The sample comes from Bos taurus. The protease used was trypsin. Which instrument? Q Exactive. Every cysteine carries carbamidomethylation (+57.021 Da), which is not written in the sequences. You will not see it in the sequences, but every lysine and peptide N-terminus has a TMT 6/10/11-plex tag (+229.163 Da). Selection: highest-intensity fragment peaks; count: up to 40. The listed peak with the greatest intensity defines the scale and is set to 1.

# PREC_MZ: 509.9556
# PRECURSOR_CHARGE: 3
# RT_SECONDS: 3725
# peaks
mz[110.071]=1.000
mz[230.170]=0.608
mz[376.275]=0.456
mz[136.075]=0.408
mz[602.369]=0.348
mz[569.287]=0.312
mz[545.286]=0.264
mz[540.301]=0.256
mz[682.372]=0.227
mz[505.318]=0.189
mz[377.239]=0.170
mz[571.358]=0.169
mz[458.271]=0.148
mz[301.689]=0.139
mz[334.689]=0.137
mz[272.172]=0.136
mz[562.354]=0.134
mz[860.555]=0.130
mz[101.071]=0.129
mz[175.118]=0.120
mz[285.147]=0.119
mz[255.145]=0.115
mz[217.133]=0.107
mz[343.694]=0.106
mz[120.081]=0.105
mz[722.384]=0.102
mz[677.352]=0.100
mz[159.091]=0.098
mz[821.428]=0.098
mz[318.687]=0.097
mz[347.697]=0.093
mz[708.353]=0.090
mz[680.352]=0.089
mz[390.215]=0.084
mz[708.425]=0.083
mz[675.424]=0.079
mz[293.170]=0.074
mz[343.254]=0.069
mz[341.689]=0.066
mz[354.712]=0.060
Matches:
* HSDLPFPEK	very strong
Mods: only the fixed ones
Elemental formula: C65[13C]8H112N14[15N]2O19
Monoisotopic mass: 1526.8499 Da
Explained intensity: 50%
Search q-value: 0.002
Observed mass: 1526.845 Da
Termini: one end was not made by the enzyme
Peak assignments:
ion	m/z
Imm-H	110.071
Imm-F	120.081
cleaved tag	230.170
b3^2	285.147
y3^2	301.689
b4^2	341.689
y1	376.275
b5^2	390.215
y2	505.318
b3	569.287
y3	602.369
b4	682.372